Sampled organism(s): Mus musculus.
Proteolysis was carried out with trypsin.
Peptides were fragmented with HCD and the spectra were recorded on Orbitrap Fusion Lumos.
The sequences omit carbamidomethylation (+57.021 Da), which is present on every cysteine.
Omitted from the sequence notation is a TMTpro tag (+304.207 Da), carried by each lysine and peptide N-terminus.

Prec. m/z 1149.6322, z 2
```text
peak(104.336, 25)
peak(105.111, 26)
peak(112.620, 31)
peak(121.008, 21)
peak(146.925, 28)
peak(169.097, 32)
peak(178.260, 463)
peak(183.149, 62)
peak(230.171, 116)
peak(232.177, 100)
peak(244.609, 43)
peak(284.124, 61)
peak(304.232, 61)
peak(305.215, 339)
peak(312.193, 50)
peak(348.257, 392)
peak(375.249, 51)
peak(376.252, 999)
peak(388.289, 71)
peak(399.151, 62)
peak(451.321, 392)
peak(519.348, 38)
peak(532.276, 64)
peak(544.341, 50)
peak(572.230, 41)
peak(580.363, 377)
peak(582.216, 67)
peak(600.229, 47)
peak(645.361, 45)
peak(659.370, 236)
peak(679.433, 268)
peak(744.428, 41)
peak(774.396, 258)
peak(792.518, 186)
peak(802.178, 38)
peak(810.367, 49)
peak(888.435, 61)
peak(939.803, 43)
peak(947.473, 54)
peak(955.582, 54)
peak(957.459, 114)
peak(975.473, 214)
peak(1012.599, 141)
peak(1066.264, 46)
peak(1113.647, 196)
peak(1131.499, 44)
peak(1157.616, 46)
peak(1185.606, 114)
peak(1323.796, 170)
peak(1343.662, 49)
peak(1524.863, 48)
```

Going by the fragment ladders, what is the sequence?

Precursor at m/z 1149.6322 and 2+, hence neutral mass 2297.250 Da.

y series | from C-terminus | start H2O + H+ (19.018):
y1 451.321: +432.303 = K(+304.21)
y2 580.363: +129.042 = E
y3 679.433: +99.070 = V
y4 792.518: +113.085 = L/I
y5 955.582: +163.064 = Y
y6 1012.599: +57.017 = G
y7 1113.647: +101.048 = T
y9 1323.796: +210.149 = a mass that would fit L/I + P
y(n) 1524.863: +201.067 = a mass that would fit N + S
Taking the last y ion from MH+ leaves 773.39 = residues not identified by this step

From a start of one proton (1.007), the b ions read from the N-terminal end:
b1 376.252: +375.245 = A with the terminal +304.21
b3 544.341: +168.089 = a mass that would fit A + P
b4 659.370: +115.029 = D
b5 774.396: +115.026 = D
b(n) 888.435: +114.039 = a mass that would fit N, or G + G
b(n) 975.473: +87.038 = S
b(n) 1185.606: +210.133 = a mass that would fit L/I + P

Together the steps give A(168.089 Da)DD(114.039 Da)S(210.133 Da)TGYLVEK, with each open stretch written as its mass. L is written for L/I.

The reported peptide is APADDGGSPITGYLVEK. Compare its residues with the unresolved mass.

168.089 = PA (calculated 168.090)
114.039 = GG (calculated 114.043)
210.133 = PI (calculated 210.137)
Calculated mass 2297.240 Da; observed 2297.250 Da.

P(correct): 99%
Interpreted peaks:
169.097	internal PA
284.124	internal PAD
305.215	tag ion
312.193	internal PIT
348.257	a1
376.252	b1
399.151	internal PADD
451.321	y1
532.276	internal PITGY
544.341	b3
580.363	y2
645.361	internal PITGYL
659.370	b4
679.433	y3
774.396	b5
792.518	y4
888.435	b7
947.473	a8
955.582	y5
957.459	b8-H2O
975.473	b8
1012.599	y6
1113.647	y7
1157.616	a10
1185.606	b10
1323.796	y9
1524.863	y12